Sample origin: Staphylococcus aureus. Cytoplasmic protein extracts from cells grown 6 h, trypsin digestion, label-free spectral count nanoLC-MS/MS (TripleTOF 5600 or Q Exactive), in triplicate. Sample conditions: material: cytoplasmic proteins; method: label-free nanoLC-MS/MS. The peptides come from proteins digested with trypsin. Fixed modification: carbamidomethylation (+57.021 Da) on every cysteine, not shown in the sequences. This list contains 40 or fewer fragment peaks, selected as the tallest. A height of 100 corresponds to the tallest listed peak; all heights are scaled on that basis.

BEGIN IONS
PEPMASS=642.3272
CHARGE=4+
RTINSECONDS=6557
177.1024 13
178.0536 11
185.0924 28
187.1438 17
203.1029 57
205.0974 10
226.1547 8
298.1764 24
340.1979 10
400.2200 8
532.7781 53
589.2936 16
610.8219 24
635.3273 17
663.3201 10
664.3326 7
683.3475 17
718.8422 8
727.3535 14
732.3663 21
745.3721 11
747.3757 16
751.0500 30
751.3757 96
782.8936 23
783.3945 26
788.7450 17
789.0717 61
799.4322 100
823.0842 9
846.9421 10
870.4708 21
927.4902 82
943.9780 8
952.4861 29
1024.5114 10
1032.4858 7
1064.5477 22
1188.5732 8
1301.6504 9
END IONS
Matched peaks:
* 589.2936 = y5
* 799.4322 = y7 +PL
* 400.2200 = y7(2+)
* 870.4708 = y8 +A
* 927.4902 = y9 +G
* 1064.5477 = y10 +H
* 532.7781 = y10(2+)
* 610.8219 = y12(2+) +GV
* 751.0500 = y23(3+)
* 788.7450 = y24(3+) +I
* 203.1029 = b2 +TT
* 664.3326 = b7
* 185.0924 = b2-H2O
* 298.1764 = b3-H2O
* 177.1024 = int(GF-CO)
* 205.0974 = int(GF)
* 340.1979 = int(PNK)
Putative IDs:
1) TTIGFGSPNKAGTNGVHGAPLGEVER	0.90
Modifications: none; Molecular formula: C110H176N34O37; Theoretical neutral mass: 2565.2936 Da; Precursor error: -5.4 ppm; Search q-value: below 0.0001; Source protein: Transketolase (tkt, P66962); Protein's organism: Staphylococcus aureus; Observed mass: 2565.280 Da